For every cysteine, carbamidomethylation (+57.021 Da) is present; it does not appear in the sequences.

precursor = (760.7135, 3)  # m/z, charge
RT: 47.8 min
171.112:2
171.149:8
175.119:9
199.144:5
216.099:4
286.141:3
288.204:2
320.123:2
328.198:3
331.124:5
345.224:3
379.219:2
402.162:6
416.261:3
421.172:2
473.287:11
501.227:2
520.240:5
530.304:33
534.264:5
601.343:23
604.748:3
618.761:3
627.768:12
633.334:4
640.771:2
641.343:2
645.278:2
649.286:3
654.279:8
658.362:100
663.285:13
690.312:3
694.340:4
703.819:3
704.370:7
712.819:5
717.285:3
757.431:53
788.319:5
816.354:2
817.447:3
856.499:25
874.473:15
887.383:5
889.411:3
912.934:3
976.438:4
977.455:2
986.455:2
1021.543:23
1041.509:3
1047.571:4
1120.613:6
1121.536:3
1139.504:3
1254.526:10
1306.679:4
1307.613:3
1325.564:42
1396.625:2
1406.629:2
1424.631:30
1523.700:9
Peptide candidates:
1. SSYTVVDHSYDAVVVGAGGAGLR: near certain, 99%
Calculated mass: 2279.1182 Da; Precursor mass error: +0.2 ppm; Matched intensity: 75%; Bond coverage: 15 of 22; Observed mass: 2279.119 Da; Specificity: one end was not made by the enzyme; Order not fixed by the main ion series: S1-H8
Assigned peaks:
mz,ion
175.119,y1 +R
288.204,y2 +L
345.224,y3 +G
416.261,y4 +A
473.287,y5 +G
530.304,y6 +G
601.343,y7 +A
658.362,y8 +G
757.431,y9 +V
379.219,y9²⁺
856.499,y10 +V
889.411,b8
976.438,b9 +S
1139.504,b10 +Y
1254.526,b11 +D
627.768,b11²⁺
1325.564,b12 +A
663.285,b12²⁺
1424.631,b13 +V
712.819,b13²⁺
1523.700,b14 +V
328.198,y3-NH3
320.123,b3-H2O
421.172,b4-H2O
520.240,b5-H2O
618.761,b11-H2O²⁺
654.279,b12-H2O²⁺
1406.629,b13-H2O
703.819,b13-H2O²⁺
171.112,internal AV
171.149,internal VV-CO
199.144,internal VV
286.141,internal DAV

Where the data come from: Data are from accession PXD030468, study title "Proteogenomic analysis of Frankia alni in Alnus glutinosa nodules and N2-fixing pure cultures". Sample conditions: organism: Frankia alni; strain: ACN14a. Digest: trypsin. Spectra were acquired on Q Exactive HF.